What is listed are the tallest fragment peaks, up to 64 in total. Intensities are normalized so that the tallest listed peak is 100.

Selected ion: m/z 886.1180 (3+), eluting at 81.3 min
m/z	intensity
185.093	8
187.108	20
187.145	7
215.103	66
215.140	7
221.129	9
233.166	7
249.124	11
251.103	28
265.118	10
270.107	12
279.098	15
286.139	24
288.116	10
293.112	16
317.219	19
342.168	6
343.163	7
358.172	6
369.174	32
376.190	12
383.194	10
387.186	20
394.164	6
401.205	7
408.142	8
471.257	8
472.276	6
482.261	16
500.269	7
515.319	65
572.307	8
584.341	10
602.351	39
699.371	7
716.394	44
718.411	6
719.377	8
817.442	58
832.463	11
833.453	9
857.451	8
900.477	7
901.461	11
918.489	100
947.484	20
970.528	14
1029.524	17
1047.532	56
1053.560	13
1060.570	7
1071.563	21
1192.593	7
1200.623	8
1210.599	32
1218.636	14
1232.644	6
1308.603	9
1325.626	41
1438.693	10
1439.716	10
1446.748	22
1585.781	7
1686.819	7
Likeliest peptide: VDATINDKLTFLDYETTNSPTGLK, high, 99%
Mods: none; Monoisotopic mass: 2655.3279 Da; Precursor error: +1.6 ppm; Explained intensity: 88%; Backbone bonds with an ion: 16 of 23; Observed mass: 2655.332 Da; Order taken from the database: V1-D2, N6-L9, P20-T21, G22-K24
Assigned peaks: 918.489 [y9], 215.103 [b2], 515.319 [y5], 817.442 [y8], 1047.532 [y10], 716.394 [y7], 1325.626 [y12], 602.351 [y6], 1210.599 [y11], 369.174 [b4-18], 251.103 [internal DY-28], 286.139 [b3], 1446.748 [b13], 1071.563 [b10], 187.108 [a2], 387.186 [b4], 317.219 [y3], 1029.524 [y10-18], 482.261 [b5-18], 293.112 [internal YE], 279.098 [internal DY], 970.528 [b9], 1218.636 [b11], 1053.560 [b10-18], 376.190 [internal FLD], 901.461 [y9-17], 249.124 [internal TF], 265.118 [internal YE-28], 1438.693 [y13], 584.341 [y6-18], 221.129 [internal TF-28], 1308.603 [y12-17], 185.093 [internal SP], 408.142 [internal DYE], 1200.623 [b11-18], 471.257 [internal INDK], 343.163 [internal IND], 1585.781 [y14], 215.140 [internal TI], 699.371 [y7-17], 500.269 [b5], 401.205 [internal DATI], 187.145 [internal TI-28], 1192.593 [y11-18], 1686.819 [y15], 900.477 [y9-18], 472.276 [a5], 394.164 [internal YET], 358.172 [internal NDK]

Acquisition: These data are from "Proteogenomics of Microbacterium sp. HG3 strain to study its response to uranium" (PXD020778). Sample source (organism): Microbacterium sp. Recorded for this sample: strain: HG3. Cleaved with trypsin. Data were collected on Q Exactive HF.